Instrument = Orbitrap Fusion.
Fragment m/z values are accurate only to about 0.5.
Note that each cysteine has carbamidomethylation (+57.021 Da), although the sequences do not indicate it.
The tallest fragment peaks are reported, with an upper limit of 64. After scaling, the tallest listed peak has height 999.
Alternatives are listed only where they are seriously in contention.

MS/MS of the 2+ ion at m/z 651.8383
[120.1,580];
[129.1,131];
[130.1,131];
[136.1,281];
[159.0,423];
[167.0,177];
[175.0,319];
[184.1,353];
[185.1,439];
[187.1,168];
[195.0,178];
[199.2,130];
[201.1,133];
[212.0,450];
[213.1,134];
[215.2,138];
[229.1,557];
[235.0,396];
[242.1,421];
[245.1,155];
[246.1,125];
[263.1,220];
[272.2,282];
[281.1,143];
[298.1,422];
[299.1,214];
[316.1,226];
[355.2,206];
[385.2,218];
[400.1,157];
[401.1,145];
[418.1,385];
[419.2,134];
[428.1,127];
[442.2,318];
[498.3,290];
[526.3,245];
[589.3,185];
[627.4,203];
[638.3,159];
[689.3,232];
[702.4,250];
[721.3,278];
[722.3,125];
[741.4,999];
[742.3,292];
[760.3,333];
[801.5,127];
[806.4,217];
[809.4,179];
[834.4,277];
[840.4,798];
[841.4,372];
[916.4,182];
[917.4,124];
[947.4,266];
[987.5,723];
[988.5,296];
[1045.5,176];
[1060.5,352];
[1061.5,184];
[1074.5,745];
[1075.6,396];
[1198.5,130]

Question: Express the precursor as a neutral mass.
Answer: Result 1301.662 Da; calc: (m/z − 1.00728) × 2.

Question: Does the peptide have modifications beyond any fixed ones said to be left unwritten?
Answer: Yes, this peptide has a heavy SILAC label on R11.

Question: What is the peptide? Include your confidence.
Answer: NNSFVNEIISR[+10.0083] (99%)

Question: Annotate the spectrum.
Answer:
- 185.1: y1
- 272.2: y2
- 385.2: y3
- 498.3: y4
- 627.4: y5
- 741.4: y6
- 840.4: y7
- 987.5: y8
- 1074.5: y9
- 229.1: b2
- 316.1: b3
- 167.0: y1-H2O
- 212.0: b2-NH3
- 298.1: b3-H2O
- 201.1: a2
- 120.1: imm(F)
- 742.3: y6 13C
- 841.4: y7 13C
- 988.5: y8 13C
- 1075.6: y9 13C

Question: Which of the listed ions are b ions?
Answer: b2 and b3.

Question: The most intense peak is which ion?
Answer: The signal at m/z 741.4 is annotated y6: the last 6 residues (NEIISR), charge 1+.

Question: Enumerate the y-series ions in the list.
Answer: y1, y2, y3, y4, y5, y6, y7, y8 and y9.